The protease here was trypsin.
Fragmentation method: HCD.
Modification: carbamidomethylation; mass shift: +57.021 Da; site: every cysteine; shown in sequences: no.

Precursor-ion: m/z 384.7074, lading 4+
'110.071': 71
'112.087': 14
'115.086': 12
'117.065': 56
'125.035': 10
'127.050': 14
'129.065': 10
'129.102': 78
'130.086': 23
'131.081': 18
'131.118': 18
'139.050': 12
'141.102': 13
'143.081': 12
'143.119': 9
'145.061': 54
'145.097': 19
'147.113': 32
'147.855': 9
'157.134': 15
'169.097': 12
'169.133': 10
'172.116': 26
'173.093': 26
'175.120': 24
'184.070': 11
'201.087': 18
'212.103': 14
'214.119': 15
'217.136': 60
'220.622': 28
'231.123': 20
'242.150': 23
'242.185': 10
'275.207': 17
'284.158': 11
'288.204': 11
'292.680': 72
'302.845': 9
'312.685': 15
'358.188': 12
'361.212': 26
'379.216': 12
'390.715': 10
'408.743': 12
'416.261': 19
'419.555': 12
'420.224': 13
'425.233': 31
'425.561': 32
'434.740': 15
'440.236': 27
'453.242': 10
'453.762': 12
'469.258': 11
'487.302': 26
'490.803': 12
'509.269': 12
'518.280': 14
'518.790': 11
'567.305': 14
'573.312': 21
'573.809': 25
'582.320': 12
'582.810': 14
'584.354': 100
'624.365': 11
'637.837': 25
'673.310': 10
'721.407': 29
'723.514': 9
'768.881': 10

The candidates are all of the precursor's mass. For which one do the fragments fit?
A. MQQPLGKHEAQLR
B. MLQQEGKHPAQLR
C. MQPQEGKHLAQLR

B

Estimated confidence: confident
Assignments:
584.354 y(5)
292.680 y(5)(2+)
110.071 immonium H
217.136 a(2)
721.407 y(6)
487.302 y(4)
361.212 y(6)(2+)
637.837 y(11)-NH3(2+)
573.809 y(10)-NH3(2+)
175.120 y(1)
573.312 y(10)-H2O(2+)
416.261 y(3)
518.280 y(9)(2+)
112.087 immonium R-NH3
453.762 y(8)(2+)
582.320 y(10)(2+)
288.204 y(2)
302.845 y(8)(3+)